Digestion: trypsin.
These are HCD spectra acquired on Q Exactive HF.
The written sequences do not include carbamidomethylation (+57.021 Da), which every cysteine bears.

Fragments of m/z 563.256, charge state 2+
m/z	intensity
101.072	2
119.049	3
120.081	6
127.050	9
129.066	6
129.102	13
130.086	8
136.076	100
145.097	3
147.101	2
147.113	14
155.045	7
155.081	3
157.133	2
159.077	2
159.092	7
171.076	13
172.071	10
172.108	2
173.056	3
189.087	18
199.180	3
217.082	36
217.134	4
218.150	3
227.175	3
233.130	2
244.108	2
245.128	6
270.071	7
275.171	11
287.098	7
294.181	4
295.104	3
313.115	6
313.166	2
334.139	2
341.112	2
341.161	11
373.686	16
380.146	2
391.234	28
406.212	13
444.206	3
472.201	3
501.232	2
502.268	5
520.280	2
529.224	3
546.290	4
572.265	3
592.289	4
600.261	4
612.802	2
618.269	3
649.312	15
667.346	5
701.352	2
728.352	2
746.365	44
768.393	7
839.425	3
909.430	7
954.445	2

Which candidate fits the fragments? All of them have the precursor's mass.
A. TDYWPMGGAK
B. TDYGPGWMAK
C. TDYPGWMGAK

Choice C, TDYPGWMGAK. Tally of matched b and y ions: 8 for A, 8 for B and 11 for C.

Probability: 99%
Peak annotations:
mz,ion
147.113,y1
218.150,y2
275.171,y3
406.212,y4
592.289,y5
649.312,y6
746.365,y7
373.686,y7^2+
909.430,y8
217.082,b2
380.146,b3
129.102,y1-18
130.086,y1-17
189.087,a2
101.072,GA-28 internal
129.066,GA internal
155.081,PG internal
244.108,GW internal
341.161,PGW internal
472.201,PGWM internal
529.224,PGWMG internal
600.261,PGWMGA internal
136.076,immonium Y
159.092,immonium W